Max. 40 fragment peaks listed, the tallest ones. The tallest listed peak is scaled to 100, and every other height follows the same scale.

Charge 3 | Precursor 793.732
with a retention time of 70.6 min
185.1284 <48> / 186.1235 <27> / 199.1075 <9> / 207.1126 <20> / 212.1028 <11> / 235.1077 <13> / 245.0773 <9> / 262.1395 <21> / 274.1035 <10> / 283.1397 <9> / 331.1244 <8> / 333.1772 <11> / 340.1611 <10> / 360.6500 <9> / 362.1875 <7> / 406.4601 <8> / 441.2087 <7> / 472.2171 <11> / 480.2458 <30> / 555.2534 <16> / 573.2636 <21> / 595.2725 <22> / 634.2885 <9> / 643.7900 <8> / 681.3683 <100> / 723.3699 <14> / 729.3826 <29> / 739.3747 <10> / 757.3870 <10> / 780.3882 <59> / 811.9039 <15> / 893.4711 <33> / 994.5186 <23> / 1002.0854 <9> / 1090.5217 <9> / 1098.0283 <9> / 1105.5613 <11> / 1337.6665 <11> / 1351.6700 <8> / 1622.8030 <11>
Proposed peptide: LATGDGKNPTSTNQTLGKDFADK
Confidence: almost certain
Runners-up: n/a
Modified residues: none | Formula: C100H163N29O38 | Calculated mass: 2378.1714 Da | Backbone bonds with an ion: 11 of 22 | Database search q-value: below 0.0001 | Protein: Porin domain-containing protein (CT0893, Q8KE01) | Location: 98-120 | Species: Chlorobaculum tepidum
Annotated peaks:
262.1395 y2
333.1772 y3
480.2458 y4
595.2725 y5
723.3699 y6
362.1875 y6^2
780.3882 y7
893.4711 y8
994.5186 y9
1337.6665 y12
1622.8030 y15
811.9039 y15^2
1098.0283 y21^2
185.1284 b2
757.3870 b8
1105.5613 y10-NH3
739.3747 b8-H2O
186.1235 int. GK
199.1075 int. PT
212.1028 int. NP
274.1035 int. TGD
331.1244 int. TGDG

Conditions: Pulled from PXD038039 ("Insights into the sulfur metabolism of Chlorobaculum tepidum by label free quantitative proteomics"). Taxon: Chlorobaculum tepidum TLS. Recorded for this sample: material: whole cell lysate; time: 20 hours post incubation. Protease used: trypsin. Ions fragmented via HCD.